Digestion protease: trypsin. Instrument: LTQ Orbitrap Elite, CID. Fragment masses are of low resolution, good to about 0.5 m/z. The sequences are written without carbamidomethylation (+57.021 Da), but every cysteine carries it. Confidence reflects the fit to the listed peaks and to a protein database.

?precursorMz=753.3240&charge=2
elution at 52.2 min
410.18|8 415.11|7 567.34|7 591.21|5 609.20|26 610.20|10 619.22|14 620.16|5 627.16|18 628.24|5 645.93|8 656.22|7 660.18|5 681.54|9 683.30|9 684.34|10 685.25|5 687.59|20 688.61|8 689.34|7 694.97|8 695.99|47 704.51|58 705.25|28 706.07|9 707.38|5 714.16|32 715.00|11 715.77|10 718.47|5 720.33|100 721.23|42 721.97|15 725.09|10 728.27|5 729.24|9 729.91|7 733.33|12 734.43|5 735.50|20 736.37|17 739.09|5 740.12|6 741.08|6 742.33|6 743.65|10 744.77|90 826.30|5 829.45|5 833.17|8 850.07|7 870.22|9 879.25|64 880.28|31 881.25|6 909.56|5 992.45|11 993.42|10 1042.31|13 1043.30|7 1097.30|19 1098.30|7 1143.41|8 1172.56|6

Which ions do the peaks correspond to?
y7 879.25, y8 +Y 1042.31, y9 +T 1143.41, y10++ +F 645.93, y11++ +A 681.54, b6 627.16, y6-H3PO4 684.34, b6-H2O 609.20, prec-H3PO4++ 704.51, b6-H2O M+1 610.20, b6 M+1 628.24, y6-H3PO4 M+1 685.25, y7 M+1 880.28, y8 M+1 1043.30

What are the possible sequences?
1. GSAFTYPSQQS[Phospho]PR (prob. 95%)
2. GSAFTYPS[Phospho]QQSPR (prob. 5%)
The peaks do not settle the modification site.

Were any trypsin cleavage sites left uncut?
Zero missed sites.

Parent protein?
Potassium voltage-gated channel subfamily KQT member 3 (Kcnq3, Q8K3F6), residues 589 to 601.

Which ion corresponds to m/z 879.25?
m/z 879.25 is identified as y7, representing the last 7 residues (PSQQSPR), charge 1+.

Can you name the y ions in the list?
y7, y8, y9, y10 and y11.